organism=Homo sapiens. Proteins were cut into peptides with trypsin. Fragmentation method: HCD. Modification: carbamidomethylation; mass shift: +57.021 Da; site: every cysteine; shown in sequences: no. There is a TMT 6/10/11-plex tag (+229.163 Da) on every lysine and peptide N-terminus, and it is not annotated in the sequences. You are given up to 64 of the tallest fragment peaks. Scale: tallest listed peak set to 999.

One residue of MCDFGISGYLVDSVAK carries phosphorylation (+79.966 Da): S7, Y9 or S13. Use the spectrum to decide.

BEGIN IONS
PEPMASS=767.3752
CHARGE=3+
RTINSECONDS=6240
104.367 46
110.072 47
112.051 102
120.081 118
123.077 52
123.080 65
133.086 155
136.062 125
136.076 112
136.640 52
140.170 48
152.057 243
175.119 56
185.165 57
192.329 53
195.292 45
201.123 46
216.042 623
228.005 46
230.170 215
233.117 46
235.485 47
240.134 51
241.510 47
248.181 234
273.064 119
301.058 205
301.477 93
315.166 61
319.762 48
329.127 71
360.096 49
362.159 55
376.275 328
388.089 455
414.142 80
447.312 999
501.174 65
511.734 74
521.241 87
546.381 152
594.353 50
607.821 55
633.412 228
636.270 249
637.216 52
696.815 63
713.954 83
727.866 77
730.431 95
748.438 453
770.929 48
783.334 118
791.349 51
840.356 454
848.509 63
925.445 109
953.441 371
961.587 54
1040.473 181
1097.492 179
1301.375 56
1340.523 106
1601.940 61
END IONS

The site of modification is Y9; the peptide is MCDFGISGY(ph)LVDSVAK. Agreement with b7 at 1040.473 and b8 at 1097.492 is found for Y9 but not for S7. There is a fit between y4 at 633.412, y5 at 748.438 and b9 at 1340.523 and Y9, and none between y4 at 633.412, y5 at 748.438 and b9 at 1340.523 and S13.

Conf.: 99%
Labelled peaks: 447.312 [y2]; 216.042 [imm Y(ph)]; 388.089 [SGY(ph) internal]; 840.356 [b5]; 748.438 [y5]; 953.441 [b6]; 376.275 [y1]; 636.270 [b3]; 633.412 [y4]; 230.170 [tag ion]; 301.058 [GY(ph) internal]; 1040.473 [b7]; 1097.492 [b8]; 546.381 [y3]; 273.064 [GY(ph)-CO internal]; 120.081 [imm F]; 783.334 [b4]; 136.076 [imm Y]; 925.445 [a6]; 1340.523 [b9]; 730.431 [y5-H2O]; 521.241 [b2]; 414.142 [GY(ph)L internal]; 501.174 [ISGY(ph) internal]; 315.166 [GISG internal]; 201.123 [IS internal]